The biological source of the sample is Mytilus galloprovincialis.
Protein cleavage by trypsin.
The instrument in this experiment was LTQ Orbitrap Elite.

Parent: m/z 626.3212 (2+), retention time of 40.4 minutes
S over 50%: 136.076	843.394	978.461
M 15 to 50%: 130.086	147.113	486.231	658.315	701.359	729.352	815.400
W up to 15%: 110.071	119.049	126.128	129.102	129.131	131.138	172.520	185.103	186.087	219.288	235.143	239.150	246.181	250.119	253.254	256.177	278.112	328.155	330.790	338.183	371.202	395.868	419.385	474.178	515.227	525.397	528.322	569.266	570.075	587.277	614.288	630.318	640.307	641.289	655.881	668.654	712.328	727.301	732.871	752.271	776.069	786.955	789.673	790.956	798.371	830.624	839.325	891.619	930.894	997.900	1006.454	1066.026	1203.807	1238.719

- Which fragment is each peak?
  y1 (147.113), y2 (246.181), b2 (256.177), b3 (371.202), b4 (486.231), b5 (587.277), b6 (658.315), b7 (729.352), b8 (843.394), b9 (1006.454), y1-18 (129.102), y1-17 (130.086), b2-17 (239.150), b5-18 (569.266), b6-18 (640.307), b6-17 (641.289), b7-17 (712.328), a6 (630.318), a7 (701.359), a8 (815.400), a9 (978.461), internal AN (186.087), internal NY-28 (250.119), internal NY (278.112), Y immonium (136.076)

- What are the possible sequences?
  VRDDTAANYVK
Est. probability: 99%